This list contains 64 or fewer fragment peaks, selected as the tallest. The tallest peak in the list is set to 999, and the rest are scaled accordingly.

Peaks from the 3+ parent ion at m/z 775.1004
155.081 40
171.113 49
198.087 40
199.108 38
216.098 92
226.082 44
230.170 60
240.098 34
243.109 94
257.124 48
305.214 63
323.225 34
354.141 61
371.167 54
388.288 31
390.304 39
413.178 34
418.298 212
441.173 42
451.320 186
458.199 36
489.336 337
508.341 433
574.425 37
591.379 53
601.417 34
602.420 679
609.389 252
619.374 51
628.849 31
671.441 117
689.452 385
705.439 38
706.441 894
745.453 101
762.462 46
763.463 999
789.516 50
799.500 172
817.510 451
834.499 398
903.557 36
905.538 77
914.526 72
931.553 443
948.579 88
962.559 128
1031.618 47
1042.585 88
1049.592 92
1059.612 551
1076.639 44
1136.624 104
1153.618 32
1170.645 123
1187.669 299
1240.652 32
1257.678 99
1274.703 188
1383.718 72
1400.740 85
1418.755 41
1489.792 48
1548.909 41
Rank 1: (tmtpro)-LALSQNQQSSGAAGPTGK(tmtpro) - very strong, 99%
Chemical formula: C86[13C]14H169N25[15N]4O33 | Calculated mass: 2322.2789 Da | Backbone bonds with an ion: 17 of 17 | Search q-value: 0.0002 | Measured neutral mass: 2322.279 Da
Fragment annotation:
451.320	y1 +K(tmtpro)
508.341	y2 +G
609.389	y3 +T
706.441	y4 +P
763.463	y5 +G
834.499	y6 +A
905.538	y7 +A
962.559	y8 +G
1049.592	y9 +S
1136.624	y10 +S
418.298	b1 +(tmtpro)-L
489.336	b2 +A
602.420	b3 +L
689.452	b4 +S
817.510	b5 +Q
931.553	b6 +N
1059.612	b7 +Q
1187.669	b8 +Q
1274.703	b9 +S
1418.755	b11 +SG
1489.792	b12 +A
591.379	y3-H2O
745.453	y5-H2O
671.441	b4-H2O
799.500	b5-H2O
914.526	b6-NH3
1042.585	b7-NH3
1170.645	b8-NH3
1257.678	b9-NH3
1400.740	b11-H2O
390.304	a1
574.425	a3
789.516	a5
903.557	a6
1031.618	a7
155.081	internal-GP
171.113	internal-PT-CO
198.087	internal-SQ-H2O
199.108	internal-PT
216.098	internal-SQ
243.109	internal-QN
257.124	internal-QQ
371.167	internal-QNQ
458.199	internal-SQNQ
305.214	intact tag

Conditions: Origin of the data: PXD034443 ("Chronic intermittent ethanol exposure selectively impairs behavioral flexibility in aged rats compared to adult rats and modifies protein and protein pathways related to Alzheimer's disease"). The analysed material came from Rattus norvegicus. Conditions of this sample: material: hippocampus; time: young adult (8 weeks old at start); tmt mix: ethanol gavage and water gavage rats; fraction: 11. Proteolytic enzyme: trypsin. The instrument in this experiment was Q Exactive HF.